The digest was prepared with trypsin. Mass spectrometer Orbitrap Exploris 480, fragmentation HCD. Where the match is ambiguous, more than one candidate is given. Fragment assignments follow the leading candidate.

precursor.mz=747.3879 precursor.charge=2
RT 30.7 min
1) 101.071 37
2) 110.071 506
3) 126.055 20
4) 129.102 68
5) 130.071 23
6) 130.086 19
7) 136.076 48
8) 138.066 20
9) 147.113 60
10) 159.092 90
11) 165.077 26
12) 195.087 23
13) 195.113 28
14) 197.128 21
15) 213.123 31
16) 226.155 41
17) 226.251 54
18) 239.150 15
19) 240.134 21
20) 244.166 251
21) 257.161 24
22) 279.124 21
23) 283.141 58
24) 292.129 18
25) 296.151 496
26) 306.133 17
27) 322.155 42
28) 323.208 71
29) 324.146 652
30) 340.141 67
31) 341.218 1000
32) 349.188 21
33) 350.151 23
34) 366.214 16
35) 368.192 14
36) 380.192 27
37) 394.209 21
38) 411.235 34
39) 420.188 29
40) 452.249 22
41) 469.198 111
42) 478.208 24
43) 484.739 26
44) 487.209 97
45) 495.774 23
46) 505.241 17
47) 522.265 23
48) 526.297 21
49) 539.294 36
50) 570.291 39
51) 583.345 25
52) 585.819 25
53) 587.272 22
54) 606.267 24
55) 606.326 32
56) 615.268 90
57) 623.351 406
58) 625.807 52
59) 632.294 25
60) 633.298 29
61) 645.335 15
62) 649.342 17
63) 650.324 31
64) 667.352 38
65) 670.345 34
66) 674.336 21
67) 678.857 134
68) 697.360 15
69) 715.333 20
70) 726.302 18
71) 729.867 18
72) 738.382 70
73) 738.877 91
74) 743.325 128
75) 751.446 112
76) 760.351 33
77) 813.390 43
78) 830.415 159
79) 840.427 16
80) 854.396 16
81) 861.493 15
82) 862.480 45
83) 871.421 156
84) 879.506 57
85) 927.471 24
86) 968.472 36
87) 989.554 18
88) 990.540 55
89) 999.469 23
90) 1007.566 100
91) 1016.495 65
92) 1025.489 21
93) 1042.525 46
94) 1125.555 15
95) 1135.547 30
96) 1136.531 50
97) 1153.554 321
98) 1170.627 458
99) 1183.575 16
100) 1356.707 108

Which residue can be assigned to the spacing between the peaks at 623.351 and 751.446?
Difference 128.095, in line with lysine (K) (residue mass 128.095).

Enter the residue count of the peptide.
Length: 12 residues.

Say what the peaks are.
{"147.113": "y1 +K", "244.166": "y2 +P", "341.218": "y3 +P", "526.297": "y5 +GQ", "623.351": "y6 +P", "751.446": "y7 +K", "879.506": "y8 +Q", "1007.566": "y9 +Q", "1170.627": "y10 +Y", "585.819": "y10²⁺", "1356.707": "y11 +W", "678.857": "y11²⁺", "324.146": "b2 +HW", "487.209": "b3 +Y", "615.268": "b4 +Q", "743.325": "b5 +Q", "871.421": "b6 +K", "968.472": "b7 +P", "484.739": "b7²⁺", "1025.489": "b8 +G", "1153.554": "b9 +Q", "625.807": "b10²⁺ +P", "674.336": "b11²⁺ +P", "129.102": "y1-H2O", "130.086": "y1-NH3", "226.155": "y2-H2O", "323.208": "y3-H2O", "452.249": "y4-NH3", "606.326": "y6-NH3", "862.480": "y8-NH3", "990.540": "y9-NH3", "495.774": "y9-NH3²⁺", "670.345": "y11-NH3²⁺", "306.133": "b2-H2O", "469.198": "b3-H2O", "726.302": "b5-NH3", "854.396": "b6-NH3", "1135.547": "b9-H2O", "1136.531": "b9-NH3", "296.151": "a2", "587.272": "a4", "715.333": "a5", "1125.555": "a9", "738.382": "precursor-H2O²⁺", "738.877": "precursor-NH3²⁺", "195.113": "internal PP", "257.161": "internal QK", "283.141": "internal PGQ", "292.129": "internal YQ", "322.155": "internal WY-CO", "350.151": "internal WY", "380.192": "internal PGQP", "411.235": "internal QKPG", "420.188": "internal YQQ", "478.208": "internal WYQ", "606.267": "internal WYQQ", "101.071": "Imm-Q", "110.071": "Imm-H", "136.076": "Imm-Y", "159.092": "Imm-W"}

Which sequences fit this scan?
- HWYQQKPGQPPK | 0.99

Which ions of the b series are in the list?
b2, b3, b4, b5, b6, b7, b8, b9, b10 and b11.

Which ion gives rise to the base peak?
m/z: 341.218 | Ion: y3 | Description: the last 3 residues (PPK), charge 1+

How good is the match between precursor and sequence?
The theoretical m/z is 747.3860, which gives an error of +2.5 ppm.